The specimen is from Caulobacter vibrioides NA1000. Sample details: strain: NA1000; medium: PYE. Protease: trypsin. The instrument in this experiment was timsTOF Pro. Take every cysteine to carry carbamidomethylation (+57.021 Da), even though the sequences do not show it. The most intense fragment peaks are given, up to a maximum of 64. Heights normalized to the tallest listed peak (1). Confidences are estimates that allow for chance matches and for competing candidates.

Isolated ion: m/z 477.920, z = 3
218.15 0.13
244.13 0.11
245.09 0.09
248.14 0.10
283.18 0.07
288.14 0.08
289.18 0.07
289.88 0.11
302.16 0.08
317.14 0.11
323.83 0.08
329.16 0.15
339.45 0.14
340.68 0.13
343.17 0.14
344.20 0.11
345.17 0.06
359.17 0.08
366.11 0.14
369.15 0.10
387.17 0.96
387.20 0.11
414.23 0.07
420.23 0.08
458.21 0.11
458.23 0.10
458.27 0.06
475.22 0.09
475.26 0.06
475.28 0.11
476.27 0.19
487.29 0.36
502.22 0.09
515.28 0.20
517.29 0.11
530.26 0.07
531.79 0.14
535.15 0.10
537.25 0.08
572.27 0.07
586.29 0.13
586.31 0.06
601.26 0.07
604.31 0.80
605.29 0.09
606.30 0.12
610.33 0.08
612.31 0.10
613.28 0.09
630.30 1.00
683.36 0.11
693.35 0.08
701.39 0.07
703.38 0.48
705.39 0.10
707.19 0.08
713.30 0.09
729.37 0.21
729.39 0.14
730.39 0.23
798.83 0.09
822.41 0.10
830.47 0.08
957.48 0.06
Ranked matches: {"KDTGIDVVEWAAK": "99%"}
PTMs: none; Molecular formula: C64H102N16O21; Intensity explained: 39%; Cleavages seen: 9 of 12; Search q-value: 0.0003; Organism: Caulobacter vibrioides; Precursor neutral mass: 1430.738 Da; Stretches of unproven order: K1-D2, G4-I5, A12-K13
Fragment ions:
  218.15 y2+
  244.13 b2+
  289.18 y3+
  329.16 WAA internal
  345.17 b3+
  458.23 y4-NH3+
  475.26 y4+
  515.28 b5+
  572.27 b10++
  586.31 y5-H2O+
  604.31 y5+
  612.31 b6-H2O+
  613.28 b6-NH3+
  630.30 b6+
  703.38 y6+
  729.37 b7+
  957.48 b9+